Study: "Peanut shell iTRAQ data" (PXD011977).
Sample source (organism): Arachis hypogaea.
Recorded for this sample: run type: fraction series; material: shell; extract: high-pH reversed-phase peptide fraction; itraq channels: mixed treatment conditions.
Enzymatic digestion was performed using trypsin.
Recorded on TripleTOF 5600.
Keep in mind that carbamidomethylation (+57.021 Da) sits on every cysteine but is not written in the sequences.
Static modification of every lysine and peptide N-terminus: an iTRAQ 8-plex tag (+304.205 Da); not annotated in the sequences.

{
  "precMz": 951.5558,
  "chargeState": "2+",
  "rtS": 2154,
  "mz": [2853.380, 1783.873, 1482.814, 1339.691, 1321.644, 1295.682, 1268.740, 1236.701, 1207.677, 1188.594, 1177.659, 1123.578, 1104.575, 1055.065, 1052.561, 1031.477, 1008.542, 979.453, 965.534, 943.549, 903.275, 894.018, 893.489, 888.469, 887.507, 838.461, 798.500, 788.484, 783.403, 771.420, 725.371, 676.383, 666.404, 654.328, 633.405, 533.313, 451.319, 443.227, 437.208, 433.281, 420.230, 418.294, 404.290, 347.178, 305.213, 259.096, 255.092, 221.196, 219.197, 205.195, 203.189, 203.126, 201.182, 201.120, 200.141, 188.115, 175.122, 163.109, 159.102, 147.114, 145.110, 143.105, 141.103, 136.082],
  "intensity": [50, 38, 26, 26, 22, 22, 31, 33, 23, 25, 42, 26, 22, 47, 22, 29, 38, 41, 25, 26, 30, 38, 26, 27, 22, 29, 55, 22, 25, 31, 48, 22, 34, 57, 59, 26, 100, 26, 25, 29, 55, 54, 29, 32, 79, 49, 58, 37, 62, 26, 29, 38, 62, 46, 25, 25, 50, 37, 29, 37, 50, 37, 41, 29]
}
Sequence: DAYAIVDAISQK (good)
Chemical formula: C71[13C]14H140N20[15N]2O26
Error: +13.2 ppm
Explained intensity: 18%
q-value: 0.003
Order not shown by the fragments: D1-Y3, V6-D7, S10-Q11
Annotated peaks:
  305.213 tag ion
  451.319 y1+
  654.328 b3+
  666.404 y3+
  725.371 b4+
  838.461 b5+
  1052.561 b7+
  1123.578 b8+
  1236.701 b9+